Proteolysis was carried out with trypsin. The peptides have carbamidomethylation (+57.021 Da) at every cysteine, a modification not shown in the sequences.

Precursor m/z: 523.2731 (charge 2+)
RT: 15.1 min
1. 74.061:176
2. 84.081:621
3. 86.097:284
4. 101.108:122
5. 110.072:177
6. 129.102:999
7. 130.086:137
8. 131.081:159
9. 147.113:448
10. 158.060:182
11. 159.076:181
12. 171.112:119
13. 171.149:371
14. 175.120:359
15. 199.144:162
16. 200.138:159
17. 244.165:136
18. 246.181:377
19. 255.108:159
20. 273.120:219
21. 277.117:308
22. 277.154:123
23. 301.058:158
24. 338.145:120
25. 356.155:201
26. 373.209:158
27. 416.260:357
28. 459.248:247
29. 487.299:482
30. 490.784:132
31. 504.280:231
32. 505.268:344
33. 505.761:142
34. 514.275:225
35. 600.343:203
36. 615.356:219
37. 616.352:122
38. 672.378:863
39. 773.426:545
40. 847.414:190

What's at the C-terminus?
Arginine [R].

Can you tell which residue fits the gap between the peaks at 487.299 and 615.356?
Here the gap is 128.057, a match for glutamine (Q) with its residue mass of 128.059.

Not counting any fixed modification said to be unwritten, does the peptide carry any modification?
No, nothing to report.

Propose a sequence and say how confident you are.
1. GGGTTGQAGAIR	almost certain, 99%

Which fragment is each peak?
74.061 -> imm. T, 86.097 -> imm. L/I, 175.120 -> y1, 255.108 -> b4-H2O, 273.120 -> b4, 356.155 -> b5-H2O, 416.260 -> y4, 487.299 -> y5, 615.356 -> y6, 672.378 -> y7, 773.426 -> y8

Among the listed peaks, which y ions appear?
y1, y4, y5, y6, y7 and y8.

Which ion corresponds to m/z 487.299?
You are looking at y5 at m/z 487.299, which corresponds to the last 5 residues (AGAIR), charge 1+.